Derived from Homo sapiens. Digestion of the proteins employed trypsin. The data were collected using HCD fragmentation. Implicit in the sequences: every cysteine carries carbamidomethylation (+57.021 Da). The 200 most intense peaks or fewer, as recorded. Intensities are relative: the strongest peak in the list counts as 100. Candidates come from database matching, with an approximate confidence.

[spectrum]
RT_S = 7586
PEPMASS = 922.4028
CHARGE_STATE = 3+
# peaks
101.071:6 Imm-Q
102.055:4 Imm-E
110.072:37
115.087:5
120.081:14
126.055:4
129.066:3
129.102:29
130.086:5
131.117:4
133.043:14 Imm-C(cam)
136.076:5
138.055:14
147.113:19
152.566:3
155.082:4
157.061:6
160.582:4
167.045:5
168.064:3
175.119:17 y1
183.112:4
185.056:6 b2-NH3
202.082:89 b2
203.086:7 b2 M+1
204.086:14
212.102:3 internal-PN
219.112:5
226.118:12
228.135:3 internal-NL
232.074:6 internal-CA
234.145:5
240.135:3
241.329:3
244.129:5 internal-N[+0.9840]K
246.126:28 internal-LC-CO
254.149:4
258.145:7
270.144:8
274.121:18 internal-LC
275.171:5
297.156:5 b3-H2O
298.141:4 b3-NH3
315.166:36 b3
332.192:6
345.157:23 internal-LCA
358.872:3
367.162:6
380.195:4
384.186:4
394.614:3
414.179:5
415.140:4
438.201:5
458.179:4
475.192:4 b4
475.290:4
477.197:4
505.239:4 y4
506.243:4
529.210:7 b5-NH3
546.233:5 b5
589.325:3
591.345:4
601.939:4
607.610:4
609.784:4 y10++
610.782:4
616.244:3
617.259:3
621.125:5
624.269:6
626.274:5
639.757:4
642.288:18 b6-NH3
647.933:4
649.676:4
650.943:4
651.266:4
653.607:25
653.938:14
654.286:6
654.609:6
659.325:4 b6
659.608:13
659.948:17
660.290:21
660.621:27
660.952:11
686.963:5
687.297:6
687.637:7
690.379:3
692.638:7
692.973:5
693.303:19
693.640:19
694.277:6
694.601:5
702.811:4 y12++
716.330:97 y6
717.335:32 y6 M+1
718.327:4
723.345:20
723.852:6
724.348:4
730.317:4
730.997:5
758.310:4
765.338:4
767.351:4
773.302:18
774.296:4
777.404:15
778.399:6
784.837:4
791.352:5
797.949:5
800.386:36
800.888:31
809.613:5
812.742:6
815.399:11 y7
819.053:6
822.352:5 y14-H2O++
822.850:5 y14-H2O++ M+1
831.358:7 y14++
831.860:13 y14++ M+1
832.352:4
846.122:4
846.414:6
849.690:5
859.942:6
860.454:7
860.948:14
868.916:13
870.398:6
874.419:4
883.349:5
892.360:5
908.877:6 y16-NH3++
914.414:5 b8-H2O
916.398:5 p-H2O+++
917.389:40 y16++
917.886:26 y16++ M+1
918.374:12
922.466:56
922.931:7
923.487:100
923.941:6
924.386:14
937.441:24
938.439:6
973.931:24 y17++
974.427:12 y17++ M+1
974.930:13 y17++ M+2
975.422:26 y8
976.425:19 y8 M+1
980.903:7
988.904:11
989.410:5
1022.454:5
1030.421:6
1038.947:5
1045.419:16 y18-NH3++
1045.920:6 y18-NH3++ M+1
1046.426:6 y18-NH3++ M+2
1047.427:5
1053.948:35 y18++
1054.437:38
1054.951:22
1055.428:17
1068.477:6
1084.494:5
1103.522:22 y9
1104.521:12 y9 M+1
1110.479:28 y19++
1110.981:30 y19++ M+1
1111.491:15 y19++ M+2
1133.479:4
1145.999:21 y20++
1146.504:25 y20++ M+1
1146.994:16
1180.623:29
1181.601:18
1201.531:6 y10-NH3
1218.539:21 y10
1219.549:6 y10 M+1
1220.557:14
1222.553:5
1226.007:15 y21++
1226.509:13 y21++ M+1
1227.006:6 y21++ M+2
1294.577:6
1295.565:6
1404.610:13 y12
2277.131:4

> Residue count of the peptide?
24 residues long.

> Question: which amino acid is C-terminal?
Arginine, R.

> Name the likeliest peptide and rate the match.
#1 SNLCALCIGDEQGEN[+0.9840]KCVPNSNER (99%)

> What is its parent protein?
Lactotransferrin (LTF, P02788), residues 520 to 543.

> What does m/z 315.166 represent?
It is b3 at m/z 315.166: the first 3 residues (SNL), charge 1+.